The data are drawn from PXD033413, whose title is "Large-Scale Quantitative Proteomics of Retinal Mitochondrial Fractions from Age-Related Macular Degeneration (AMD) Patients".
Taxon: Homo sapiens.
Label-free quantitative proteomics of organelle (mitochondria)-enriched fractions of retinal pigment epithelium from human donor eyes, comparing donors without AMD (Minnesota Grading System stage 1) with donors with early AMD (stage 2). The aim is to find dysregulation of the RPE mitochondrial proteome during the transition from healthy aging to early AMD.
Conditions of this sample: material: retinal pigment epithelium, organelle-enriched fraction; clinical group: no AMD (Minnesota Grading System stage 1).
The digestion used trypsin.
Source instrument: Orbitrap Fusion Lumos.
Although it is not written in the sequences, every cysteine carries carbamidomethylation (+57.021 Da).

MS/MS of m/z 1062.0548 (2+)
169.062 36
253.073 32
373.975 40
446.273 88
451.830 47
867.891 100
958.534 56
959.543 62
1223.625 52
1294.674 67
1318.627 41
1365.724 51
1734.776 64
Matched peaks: 446.27 [y4+] | 958.53 [y9+] | 1294.67 [y12+ +AQH] | 1365.72 [y13+ +A] | 959.54 [y9+ iso1]
Shortlist:
- LATLETEAAQHQAVVDGLTR: 0.90
Modifications: none; Elemental formula: C90H151N27O32; Precursor mass error: -3.2 ppm; Bonds covered: 4 of 19; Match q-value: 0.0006; From protein: Protein phosphatase 1 regulatory subunit 21 (PPP1R21, Q6ZMI0); Position in protein: 144-163; Species: Homo sapiens; Residues the ladder does not order: L1-E7, A9-H11, Q12-D16, G17-R20